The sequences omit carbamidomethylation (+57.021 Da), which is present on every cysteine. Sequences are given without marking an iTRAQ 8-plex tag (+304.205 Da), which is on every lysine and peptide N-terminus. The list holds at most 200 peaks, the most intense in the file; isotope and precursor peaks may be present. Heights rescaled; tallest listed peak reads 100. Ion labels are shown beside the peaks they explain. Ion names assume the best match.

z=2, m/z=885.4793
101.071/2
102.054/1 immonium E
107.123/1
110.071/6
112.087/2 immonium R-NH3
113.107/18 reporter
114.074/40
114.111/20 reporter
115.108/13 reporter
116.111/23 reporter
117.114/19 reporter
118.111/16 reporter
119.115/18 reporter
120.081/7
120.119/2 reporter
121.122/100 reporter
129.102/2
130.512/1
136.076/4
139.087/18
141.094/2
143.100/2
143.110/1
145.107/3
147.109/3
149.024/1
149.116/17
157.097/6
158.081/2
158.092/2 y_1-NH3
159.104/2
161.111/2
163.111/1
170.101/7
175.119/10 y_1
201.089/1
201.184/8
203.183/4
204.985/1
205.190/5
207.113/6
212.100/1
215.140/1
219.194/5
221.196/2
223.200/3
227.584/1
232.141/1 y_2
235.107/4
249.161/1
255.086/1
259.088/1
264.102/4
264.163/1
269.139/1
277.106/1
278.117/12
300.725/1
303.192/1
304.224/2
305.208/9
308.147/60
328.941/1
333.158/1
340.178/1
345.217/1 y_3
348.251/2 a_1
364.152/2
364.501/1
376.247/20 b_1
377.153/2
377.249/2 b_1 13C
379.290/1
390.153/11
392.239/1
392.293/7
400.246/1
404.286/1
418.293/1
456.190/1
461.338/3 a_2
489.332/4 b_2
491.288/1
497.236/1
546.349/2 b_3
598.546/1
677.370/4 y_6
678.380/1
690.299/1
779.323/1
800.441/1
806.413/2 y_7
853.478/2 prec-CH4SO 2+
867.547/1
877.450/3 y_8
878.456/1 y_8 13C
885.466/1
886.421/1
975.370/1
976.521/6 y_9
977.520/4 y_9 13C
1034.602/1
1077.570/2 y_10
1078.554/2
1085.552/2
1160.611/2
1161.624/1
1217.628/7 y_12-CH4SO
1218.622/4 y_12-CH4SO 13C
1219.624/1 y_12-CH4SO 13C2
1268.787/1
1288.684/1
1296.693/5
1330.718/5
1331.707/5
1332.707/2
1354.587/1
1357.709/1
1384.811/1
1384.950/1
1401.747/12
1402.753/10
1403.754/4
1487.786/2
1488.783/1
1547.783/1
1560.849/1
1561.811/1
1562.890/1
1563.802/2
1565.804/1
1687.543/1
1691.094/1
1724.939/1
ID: ALGM(+15.99)TVAEFNALGR, secure, 99%
Mods: oxidation on M4 | Monoisotopic mass: 1768.9449 Da | Precursor error: -0.5 ppm | Protein match: DUF4168 domain-containing protein (PTTT1_LOCUS4882, A0A8J9SEI0) | Residues: 136-149

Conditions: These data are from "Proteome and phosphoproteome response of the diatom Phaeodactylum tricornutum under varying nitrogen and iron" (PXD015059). Species sampled: Phaeodactylum tricornutum. Enzyme: trypsin. Tandem mass spectra were obtained on LTQ Orbitrap Velos.